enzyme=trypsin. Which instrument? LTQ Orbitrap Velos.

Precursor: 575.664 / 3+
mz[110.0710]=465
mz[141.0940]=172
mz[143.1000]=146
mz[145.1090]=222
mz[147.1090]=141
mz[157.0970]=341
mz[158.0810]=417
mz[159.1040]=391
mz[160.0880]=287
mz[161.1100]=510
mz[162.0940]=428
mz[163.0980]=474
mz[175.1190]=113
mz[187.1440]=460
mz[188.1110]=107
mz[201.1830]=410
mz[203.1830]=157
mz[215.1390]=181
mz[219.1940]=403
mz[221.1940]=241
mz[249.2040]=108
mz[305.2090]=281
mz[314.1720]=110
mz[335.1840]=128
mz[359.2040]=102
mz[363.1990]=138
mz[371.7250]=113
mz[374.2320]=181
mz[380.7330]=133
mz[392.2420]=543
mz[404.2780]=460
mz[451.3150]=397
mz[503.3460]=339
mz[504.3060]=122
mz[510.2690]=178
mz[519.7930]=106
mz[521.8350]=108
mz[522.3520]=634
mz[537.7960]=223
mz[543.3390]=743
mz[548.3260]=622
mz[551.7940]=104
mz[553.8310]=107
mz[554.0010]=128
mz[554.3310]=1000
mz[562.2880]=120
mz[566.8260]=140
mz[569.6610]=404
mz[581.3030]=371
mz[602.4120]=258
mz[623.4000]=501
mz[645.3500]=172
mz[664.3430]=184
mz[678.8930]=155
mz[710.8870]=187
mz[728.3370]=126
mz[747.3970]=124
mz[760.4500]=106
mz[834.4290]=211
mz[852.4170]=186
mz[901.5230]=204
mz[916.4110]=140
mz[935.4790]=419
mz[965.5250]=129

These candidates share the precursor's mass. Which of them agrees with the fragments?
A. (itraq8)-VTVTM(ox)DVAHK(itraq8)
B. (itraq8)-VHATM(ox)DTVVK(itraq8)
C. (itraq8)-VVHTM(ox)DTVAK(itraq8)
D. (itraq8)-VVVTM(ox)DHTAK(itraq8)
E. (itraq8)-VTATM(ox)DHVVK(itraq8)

D
Count of matched b and y ions: 2 for A, 2 for B, 4 for C, 11 for D and 3 for E.

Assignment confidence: almost certain
Peak assignments:
451.3150,y1
522.3520,y2
623.4000,y3
760.4500,y4
380.7330,y4++
562.2880,y7++
404.2780,b1
503.3460,b2
602.4120,b3
965.5250,b6
551.7940,b7++
371.7250,y4-H2O++
901.5230,b6-CH4SO
554.3310,prec-CH4SO+++
569.6610,prec-H2O+++
110.0710,immonium H
305.2090,whole tag